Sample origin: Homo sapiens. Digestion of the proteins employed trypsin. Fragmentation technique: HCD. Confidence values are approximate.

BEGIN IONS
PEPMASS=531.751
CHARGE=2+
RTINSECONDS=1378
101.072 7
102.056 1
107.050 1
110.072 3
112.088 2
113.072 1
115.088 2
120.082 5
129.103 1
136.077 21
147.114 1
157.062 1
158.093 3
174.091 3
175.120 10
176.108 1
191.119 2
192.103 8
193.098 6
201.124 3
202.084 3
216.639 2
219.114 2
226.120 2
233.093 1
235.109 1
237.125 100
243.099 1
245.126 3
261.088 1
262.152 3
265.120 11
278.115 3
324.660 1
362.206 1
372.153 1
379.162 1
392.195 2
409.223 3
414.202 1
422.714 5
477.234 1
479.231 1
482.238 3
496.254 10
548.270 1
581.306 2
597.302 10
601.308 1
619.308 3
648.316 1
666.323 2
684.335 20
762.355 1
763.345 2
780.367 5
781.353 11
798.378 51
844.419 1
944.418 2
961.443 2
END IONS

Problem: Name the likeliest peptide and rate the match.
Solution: TYNSTSFSR (near certain, 99%)

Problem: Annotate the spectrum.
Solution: 112.088 immonium R-NH3, 120.082 immonium F, 136.077 immonium Y, 158.093 y1-NH3+, 175.120 y1+, 202.084 int. NS, 235.109 int. SF, 237.125 a2+, 245.126 y2-NH3+, 262.152 y2+, 265.120 b2+, 278.115 int. YN, 379.162 b3+, 392.195 y3-NH3+, 409.223 y3+, 479.231 y4-NH3+, 496.254 y4+, 597.302 y5+, 666.323 y6-H2O+, 684.335 y6+, 780.367 y7-H2O+, 781.353 y7-NH3+, 798.378 y7+, 944.418 y8-NH3+, 961.443 y8+

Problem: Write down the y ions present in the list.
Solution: y1, y2, y3, y4, y5, y6, y7 and y8.

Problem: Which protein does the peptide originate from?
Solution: Solute carrier organic anion transporter family member 1B1 (SLCO1B1, Q9Y6L6), residues 615 to 623.